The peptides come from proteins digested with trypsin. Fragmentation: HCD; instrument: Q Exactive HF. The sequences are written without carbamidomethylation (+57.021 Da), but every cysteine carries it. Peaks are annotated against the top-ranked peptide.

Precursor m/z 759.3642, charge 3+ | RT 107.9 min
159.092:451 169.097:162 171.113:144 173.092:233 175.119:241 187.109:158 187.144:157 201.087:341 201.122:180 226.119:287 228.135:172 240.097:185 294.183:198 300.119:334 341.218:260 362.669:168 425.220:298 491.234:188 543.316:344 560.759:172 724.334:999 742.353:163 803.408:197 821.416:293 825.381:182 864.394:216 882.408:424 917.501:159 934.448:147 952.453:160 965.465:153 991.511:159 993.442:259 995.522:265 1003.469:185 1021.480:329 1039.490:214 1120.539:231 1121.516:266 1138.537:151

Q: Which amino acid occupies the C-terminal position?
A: Lysine [K].

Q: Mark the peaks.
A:
ion	m/z
y2	294.18
y3	425.22
y6	724.33
y6++	362.67
y7	825.38
y8	882.41
b2	201.09
b7	821.42
b8	952.45
b9	1039.49
b10	1138.54
y8-H2O	864.39
y9-NH3	993.44
y10-H2O++	560.76
b7-H2O	803.41
b8-H2O	934.45
b9-H2O	1021.48
b10-H2O	1120.54
b10-NH3	1121.52
a2	173.09
internal SV-H2O	169.10
internal SV	187.11
internal VQ	228.14
internal PSD	300.12

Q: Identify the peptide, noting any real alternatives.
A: EAILEHQMSVQQGTPSDMFK
Probability: 99%

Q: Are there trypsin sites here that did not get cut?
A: None.

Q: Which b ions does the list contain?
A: b2, b7, b8, b9 and b10.